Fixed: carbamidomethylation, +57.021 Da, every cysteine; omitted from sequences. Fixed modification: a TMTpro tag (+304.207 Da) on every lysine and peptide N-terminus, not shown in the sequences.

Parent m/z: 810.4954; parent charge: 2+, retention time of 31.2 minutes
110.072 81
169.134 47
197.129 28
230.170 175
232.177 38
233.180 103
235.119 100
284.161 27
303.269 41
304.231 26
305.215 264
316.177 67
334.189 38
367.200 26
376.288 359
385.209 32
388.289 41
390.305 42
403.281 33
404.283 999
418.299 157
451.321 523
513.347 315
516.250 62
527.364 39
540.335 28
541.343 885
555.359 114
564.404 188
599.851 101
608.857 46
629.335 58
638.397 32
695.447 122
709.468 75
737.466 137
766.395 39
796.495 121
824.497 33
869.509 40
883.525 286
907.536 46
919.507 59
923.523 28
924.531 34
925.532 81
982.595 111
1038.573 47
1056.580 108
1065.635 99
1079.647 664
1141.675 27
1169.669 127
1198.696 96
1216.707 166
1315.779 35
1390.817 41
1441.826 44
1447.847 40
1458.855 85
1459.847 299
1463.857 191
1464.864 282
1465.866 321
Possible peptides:
#1 VHPVSTMIK - confident
Mods: only the fixed ones; Elemental formula: C61[13C]14H128N14[15N]4O18S; Calculated mass: 1618.9726 Da; Precursor mass error: +2.3 ppm; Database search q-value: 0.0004; Protein: L-lactate dehydrogenase A chain (LDHA, P00338); Residues: 270-278; Order not fixed by the main ion series: none
Assignments: 110.072: immonium H, 169.134: internal PV-CO, 197.129: internal PV, 235.119: internal HP, 284.161: internal PVS, 305.215: tag ion, 334.189: internal HPV, 376.288: a1, 385.209: internal PVST, 404.283: b1, 451.321: y1, 513.347: a2, 516.250: internal PVSTM, 541.343: b2, 564.404: y2, 599.851: y8-H2O^2+, 608.857: y8^2+, 629.335: internal PVSTMI, 638.397: b3, 695.447: y3, 709.468: a4, 737.466: b4, 796.495: y4, 824.497: b5, 883.525: y5, 907.536: b6-H2O, 982.595: y6, 1038.573: b7-H2O, 1056.580: b7, 1079.647: y7, 1141.675: a8, 1169.669: b8, 1198.696: y8-H2O, 1216.707: y8

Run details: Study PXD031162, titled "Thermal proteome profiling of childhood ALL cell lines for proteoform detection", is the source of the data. The biological source of the sample is Homo sapiens. Conditions of this sample: material: cells; health: childhood B cell precursor acute lymphoblastic leukemia; extract: soluble protein after heat treatment; fraction: 56. Proteolytic enzyme: trypsin. Acquired on Q Exactive HF with HCD.